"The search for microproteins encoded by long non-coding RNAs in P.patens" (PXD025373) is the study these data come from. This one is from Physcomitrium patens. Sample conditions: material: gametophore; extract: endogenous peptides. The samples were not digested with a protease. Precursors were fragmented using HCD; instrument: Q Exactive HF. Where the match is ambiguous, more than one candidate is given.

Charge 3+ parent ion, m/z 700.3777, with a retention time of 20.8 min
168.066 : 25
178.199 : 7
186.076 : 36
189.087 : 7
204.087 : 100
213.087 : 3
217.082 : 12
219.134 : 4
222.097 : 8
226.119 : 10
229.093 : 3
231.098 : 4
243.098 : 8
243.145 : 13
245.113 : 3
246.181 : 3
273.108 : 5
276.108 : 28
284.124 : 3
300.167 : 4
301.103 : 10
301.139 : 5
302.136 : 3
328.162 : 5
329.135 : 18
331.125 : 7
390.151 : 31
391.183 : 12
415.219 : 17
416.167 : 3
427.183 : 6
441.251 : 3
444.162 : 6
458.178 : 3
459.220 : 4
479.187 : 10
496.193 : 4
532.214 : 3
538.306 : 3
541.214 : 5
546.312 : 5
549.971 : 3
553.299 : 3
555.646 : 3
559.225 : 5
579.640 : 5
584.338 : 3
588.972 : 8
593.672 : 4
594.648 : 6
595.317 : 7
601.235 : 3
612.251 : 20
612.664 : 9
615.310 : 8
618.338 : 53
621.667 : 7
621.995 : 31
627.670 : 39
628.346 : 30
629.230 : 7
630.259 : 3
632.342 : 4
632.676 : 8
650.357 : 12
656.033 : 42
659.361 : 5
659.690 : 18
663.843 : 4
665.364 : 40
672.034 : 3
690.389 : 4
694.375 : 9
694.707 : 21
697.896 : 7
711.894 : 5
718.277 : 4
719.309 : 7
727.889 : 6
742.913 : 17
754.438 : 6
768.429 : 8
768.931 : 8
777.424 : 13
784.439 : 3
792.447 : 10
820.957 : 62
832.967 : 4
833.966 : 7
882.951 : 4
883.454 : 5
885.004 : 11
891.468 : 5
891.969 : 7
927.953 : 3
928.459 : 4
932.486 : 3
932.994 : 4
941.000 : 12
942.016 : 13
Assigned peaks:
219.13 y(2)
742.91 y(16)++
792.45 y(17)++
820.96 y(18)++
885.00 y(19)++
217.08 b(2)
331.13 b(3)
459.22 b(4)
615.31 b(6)
663.84 b(14)++
727.89 b(15)++
777.42 b(16)++
891.47 b(19)++
941.00 b(20)++
415.22 y(4)-NH3
882.95 b(19)-NH3++
932.49 b(20)-NH3++
189.09 a(2)
694.38 p-H2O+++
694.71 p-NH3+++
229.09 GGN internal
300.17 NKG internal
328.16 VGGN internal
883.45 b(19)-NH3++ iso1
891.97 b(19)++ iso1
932.99 b(20)-NH3++ iso1
Best hit: SENKGVGGSGPRVTKVGGNVIS (confidence 0.90)
Modifications: none; Formula: C87H151N29O31; Precursor error: -0.9 ppm; Intensity explained: 24%; Backbone bonds with an ion: 10 of 21; From protein: Inhibitor I9 domain-containing protein (LOC112275146, A0A2K1IN07); Taxon: Physcomitrium patens